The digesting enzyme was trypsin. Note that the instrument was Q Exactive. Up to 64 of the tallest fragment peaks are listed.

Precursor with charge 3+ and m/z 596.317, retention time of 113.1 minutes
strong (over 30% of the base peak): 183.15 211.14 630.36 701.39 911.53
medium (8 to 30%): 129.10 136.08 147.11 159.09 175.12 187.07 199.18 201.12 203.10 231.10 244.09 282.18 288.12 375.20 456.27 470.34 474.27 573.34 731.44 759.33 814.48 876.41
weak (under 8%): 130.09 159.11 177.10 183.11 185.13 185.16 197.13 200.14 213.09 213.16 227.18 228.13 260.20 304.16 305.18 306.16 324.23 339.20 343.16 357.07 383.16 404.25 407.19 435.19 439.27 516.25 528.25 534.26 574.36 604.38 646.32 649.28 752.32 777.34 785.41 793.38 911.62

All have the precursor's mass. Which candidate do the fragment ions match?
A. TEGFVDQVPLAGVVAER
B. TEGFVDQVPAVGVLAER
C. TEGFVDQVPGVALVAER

Answer: A

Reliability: 0.99
Matched peaks:
175.12: y1+
183.15: PL-CO internal
185.13: LA internal
187.07: EG internal
197.13: VP internal
200.14: QV-CO internal
203.10: a2+
211.14: PL internal
213.09: b2-H2O+
228.13: QV internal
231.10: b2+
244.09: DQ internal
282.18: PLA internal
288.12: b3+
304.16: y2+
339.20: PLAG internal
343.16: VDQ internal
375.20: y3+
407.19: a4+
435.19: b4+
456.27: y9++
474.27: y4+
516.25: b5-H2O+
534.26: b5+
573.34: y5+
630.36: y6+
649.28: b6+
701.39: y7+
759.33: b7-H2O+
777.34: b7+
814.48: y8+
876.41: b8+
911.53: y9+